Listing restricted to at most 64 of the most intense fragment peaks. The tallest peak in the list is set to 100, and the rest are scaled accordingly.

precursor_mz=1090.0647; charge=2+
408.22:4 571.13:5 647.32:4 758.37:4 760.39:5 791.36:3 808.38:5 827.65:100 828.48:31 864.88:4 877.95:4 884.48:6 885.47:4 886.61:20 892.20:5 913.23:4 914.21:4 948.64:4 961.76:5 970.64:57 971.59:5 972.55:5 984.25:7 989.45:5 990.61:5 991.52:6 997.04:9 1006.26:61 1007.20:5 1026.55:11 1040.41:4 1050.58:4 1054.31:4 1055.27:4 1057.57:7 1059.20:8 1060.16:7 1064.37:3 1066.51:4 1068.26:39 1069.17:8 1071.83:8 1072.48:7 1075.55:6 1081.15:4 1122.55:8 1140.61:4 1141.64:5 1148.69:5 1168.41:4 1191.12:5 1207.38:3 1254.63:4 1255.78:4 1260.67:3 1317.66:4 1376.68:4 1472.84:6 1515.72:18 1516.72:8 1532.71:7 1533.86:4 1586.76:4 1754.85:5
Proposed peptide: APAPAPAAPTGPSSPTPGPRPER
Match confidence: 90%
Modifications: none | Monoisotopic mass: 2178.1182 Da | Precursor error: -1.5 ppm | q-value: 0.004 | Residues the ladder does not order: A1-A3, P4-A5, P6-A8, P9-T16, P17-R23
Fragment ions: 408.22 is b5; 647.32 is b8; 791.36 is y7-NH3; 808.38 is y7; 827.65 is b10-H2O; 828.48 is b10-H2O M+1; 884.48 is b11-H2O; 886.61 is y18²⁺; 970.64 is y20²⁺; 989.45 is y9-NH3; 997.04 is y21-H2O²⁺; 1006.26 is y21²⁺ or y9; 1075.55 is y10-H2O; 1081.15 is prec-H2O²⁺; 1260.67 is y12-NH3; 1317.66 is y13-NH3; 1515.72 is y15-NH3; 1516.72 is y15-NH3 M+1; 1532.71 is y15; 1533.86 is y15 M+1; 1586.76 is y16-NH3; 1754.85 is y18-NH3

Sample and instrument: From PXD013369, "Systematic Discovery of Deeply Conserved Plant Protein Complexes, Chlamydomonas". The specimen is from Chlamydomonas reinhardtii. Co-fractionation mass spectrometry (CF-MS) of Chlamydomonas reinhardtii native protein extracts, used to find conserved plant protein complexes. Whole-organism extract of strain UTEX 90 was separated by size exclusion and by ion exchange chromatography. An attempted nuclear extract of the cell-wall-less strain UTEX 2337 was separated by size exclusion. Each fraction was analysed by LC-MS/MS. Protein digestion was performed with trypsin. The fragment scans are low resolution (about ±0.5 m/z).